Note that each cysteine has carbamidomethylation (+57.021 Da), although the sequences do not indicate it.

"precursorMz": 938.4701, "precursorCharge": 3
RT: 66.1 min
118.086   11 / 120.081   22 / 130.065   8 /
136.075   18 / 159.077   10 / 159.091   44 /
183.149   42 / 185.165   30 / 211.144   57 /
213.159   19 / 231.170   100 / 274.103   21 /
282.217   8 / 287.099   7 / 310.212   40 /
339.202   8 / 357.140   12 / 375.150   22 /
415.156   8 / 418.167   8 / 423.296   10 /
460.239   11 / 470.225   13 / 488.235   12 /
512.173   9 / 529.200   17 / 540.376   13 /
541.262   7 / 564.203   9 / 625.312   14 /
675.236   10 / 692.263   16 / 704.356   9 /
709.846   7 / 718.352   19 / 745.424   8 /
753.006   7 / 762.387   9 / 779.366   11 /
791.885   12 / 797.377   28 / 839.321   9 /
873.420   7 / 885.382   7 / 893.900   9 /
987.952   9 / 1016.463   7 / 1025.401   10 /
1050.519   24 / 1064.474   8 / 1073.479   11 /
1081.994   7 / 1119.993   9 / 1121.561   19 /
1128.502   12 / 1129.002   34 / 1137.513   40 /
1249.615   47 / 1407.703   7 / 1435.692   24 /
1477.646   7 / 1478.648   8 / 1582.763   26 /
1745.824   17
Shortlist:
1. TGDTIATHPGVAQWFYNDGNQPLVIV (0.99)
Modified residues: none
Calculated mass: 2812.3820 Da
Mass error: +2.3 ppm
Stretches of unproven order: T1-G2, A6-H8, P9-V11, N17-D18, P22-V24
Marked peaks: y1 +V = 118.086, y2 +I = 231.170, y5 +PLV = 540.376, b2 +TG = 159.077, b3 +D = 274.103, b4 +T = 375.150, b5 +I = 488.235, b8 +ATH = 797.377, b11 +PGV = 1050.519, b12 +A = 1121.561, b13 +Q = 1249.615, b13++ = 625.312, b14 +W = 1435.692, b14++ = 718.352, b15 +F = 1582.763, b15++ = 791.885, b16 +Y = 1745.824, b16++ = 873.420, b18++ +ND = 987.952, b19++ +G = 1016.463, b20++ +N = 1073.479, b21++ +Q = 1137.513, y2-H2O = 213.159, b4-H2O = 357.140, b5-H2O = 470.225, b6-H2O = 541.262, b8-H2O = 779.366, b20-H2O++ = 1064.474, b21-H2O++ = 1128.502, b21-NH3++ = 1129.002, a5 = 460.239, a14 = 1407.703, internal-PL-CO = 183.149, internal-PL = 211.144, internal-NDG = 287.099, internal-PLV = 310.212, internal-QPL = 339.202, internal-DGNQ = 415.156, internal-PLVI = 423.296, imm. F = 120.081, imm. Y = 136.075, imm. W = 159.091

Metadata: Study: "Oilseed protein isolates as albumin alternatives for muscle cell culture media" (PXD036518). Sample details: organism: Brassica napus; material: rapeseed protein isolate; extract: alkaline extraction, acid precipitation, soluble at pH 7.2, ultrafiltration 3 kDa. Peptides were generated by digestion with trypsin. Recorded with HCD fragmentation (instrument: Orbitrap Exploris 480).